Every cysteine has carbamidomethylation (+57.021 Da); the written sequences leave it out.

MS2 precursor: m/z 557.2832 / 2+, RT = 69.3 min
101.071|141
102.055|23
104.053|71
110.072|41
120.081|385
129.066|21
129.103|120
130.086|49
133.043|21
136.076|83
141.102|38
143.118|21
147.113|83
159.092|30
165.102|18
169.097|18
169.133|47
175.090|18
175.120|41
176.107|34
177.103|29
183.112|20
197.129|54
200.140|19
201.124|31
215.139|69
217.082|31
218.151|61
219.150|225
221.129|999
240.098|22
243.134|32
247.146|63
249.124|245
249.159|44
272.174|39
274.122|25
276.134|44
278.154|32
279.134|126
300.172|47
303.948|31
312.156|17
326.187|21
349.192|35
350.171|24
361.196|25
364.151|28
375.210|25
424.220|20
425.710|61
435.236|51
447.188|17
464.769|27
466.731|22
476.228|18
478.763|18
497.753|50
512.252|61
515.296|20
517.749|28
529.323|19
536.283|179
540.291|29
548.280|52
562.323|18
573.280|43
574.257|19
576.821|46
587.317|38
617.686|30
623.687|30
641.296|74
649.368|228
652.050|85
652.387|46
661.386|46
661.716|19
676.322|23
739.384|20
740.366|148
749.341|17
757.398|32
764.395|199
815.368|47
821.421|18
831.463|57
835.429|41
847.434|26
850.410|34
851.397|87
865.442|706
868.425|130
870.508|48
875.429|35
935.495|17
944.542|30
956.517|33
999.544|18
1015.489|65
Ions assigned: 221.129 is a2, 865.442 is y7, 120.081 is Imm-F, 249.124 is b2, 649.368 is y5, 764.395 is y6, 536.283 is y4, 279.134 is y2, 136.076 is Imm-Y, 215.139 is internal-LT, 197.129 is internal-LT-H2O, 548.280 is precursor-H2O++, 435.236 is y3, 497.753 is y8-H2O++, 835.429 is b7, 217.082 is internal-TD, 364.151 is internal-FTD, 847.434 is y7-H2O, 350.171 is b3, 424.220 is y7-H2O++, 447.188 is b4-H2O
Possible sequences: {"TFTDLTRPY": 0.99}
Mods: none
Precursor mass error: +1.5 ppm
Share of listed intensity explained: 52%
Backbone bonds with an ion: 6 of 8
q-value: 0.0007
Protein: Pentraxin family member (Mptx1, A0A0R4J077)
Residues: 58-66
Protein's organism: Mus musculus
Residues the ladder does not order: T1-F2, P8-Y9

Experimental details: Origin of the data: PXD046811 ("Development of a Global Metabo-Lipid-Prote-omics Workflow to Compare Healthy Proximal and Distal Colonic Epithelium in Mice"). The sample was obtained from Mus musculus. Proximal and distal colonic epithelium of healthy wild-type mice were compared using a combined metabolomics, lipidomics and proteomics workflow. Each colon region was sampled from four mice in three biopsies each. The proteomics data are label-free. Protein digestion was performed with trypsin. The measurements used Q Exactive HF-X as the mass spectrometer and HCD for fragmentation.